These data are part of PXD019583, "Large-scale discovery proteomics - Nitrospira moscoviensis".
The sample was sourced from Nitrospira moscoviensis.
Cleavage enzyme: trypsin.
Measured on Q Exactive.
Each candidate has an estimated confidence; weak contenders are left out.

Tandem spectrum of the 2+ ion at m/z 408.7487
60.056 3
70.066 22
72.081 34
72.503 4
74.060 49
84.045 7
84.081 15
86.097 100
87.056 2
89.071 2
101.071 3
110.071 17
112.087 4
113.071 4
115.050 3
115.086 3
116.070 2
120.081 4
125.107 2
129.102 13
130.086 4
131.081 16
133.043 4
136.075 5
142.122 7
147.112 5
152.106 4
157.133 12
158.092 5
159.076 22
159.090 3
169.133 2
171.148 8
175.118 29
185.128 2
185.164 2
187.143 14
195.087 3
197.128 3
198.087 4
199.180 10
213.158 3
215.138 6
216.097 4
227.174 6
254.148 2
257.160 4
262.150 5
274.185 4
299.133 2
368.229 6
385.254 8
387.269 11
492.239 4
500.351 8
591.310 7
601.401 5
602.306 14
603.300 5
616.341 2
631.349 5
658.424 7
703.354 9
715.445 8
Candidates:
1) TGGTIIVR | 0.99
Mods: none
Molecular formula: C35H65N11O11
Calculated monoisotopic mass: 815.4865 Da
Matched intensity: 61%
Bond coverage: 7 of 7
From protein: Tetratricopeptide repeat protein (NITMOv2_1818, A0A0K2GBB6)
Observed mass: 815.483 Da
Stretches of unproven order: none
Interpreted peaks: 175.12 (y1), 274.19 (y2), 387.27 (y3), 500.35 (y4), 601.40 (y5), 658.42 (y6), 715.45 (y7), 159.08 (b2), 216.10 (b3), 158.09 (y1-NH3), 257.16 (y2-NH3), 198.09 (b3-H2O), 299.13 (b4-H2O), 74.06 (a1), 131.08 (a2), 87.06 (internal GG-CO), 115.05 (internal GG), 185.16 (internal IV-CO), 187.14 (internal TI-CO), 197.13 (internal TI-H2O), 199.18 (internal II-CO), 213.16 (internal IV), 215.14 (internal TI), 227.17 (internal II), 72.08 (immonium V), 86.10 (immonium L/I), 112.09 (immonium R-NH3)